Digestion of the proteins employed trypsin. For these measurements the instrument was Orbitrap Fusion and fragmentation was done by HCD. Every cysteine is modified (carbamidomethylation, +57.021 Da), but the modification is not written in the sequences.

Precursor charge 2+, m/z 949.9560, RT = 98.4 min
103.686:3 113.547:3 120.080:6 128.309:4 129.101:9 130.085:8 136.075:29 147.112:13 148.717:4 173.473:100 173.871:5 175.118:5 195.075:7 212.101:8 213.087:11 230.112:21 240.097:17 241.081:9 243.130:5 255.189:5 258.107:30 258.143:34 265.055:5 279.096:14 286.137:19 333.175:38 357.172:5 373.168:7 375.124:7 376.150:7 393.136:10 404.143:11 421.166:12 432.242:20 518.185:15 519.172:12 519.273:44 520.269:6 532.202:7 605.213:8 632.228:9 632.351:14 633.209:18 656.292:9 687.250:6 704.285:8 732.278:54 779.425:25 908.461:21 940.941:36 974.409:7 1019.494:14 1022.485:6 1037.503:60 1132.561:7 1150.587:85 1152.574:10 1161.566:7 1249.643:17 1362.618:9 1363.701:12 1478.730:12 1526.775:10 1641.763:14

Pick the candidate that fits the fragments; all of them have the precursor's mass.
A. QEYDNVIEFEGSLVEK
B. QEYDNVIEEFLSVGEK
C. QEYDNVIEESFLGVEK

B - QEYDNVIEEFLSVGEK.

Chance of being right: 99%
Explained peaks:
  120.080 imm. F
  129.101 y1-H2O
  130.085 y1-NH3
  136.075 imm. Y
  147.112 y1
  230.112 a2
  240.097 b2-H2O
  241.081 b2-NH3
  243.130 int(IE)
  258.107 b2
  258.143 y2-H2O
  279.096 int(YD)
  286.137 int(VGE)
  333.175 y3
  373.168 int(SVGE)
  393.136 int(YDN)
  404.143 b3-NH3
  421.166 b3
  432.242 y4
  518.185 b4-H2O
  519.172 b4-NH3
  519.273 y5
  632.228 b5-H2O
  632.351 y6
  633.209 b5-NH3
  732.278 b6-NH3
  779.425 y7
  908.461 y8
  940.941 precursor-H2O++
  974.409 b8-NH3
  1019.494 y9-H2O
  1037.503 y9
  1150.587 y10
  1249.643 y11
  1362.618 b11-H2O
  1363.701 y12
  1478.730 y13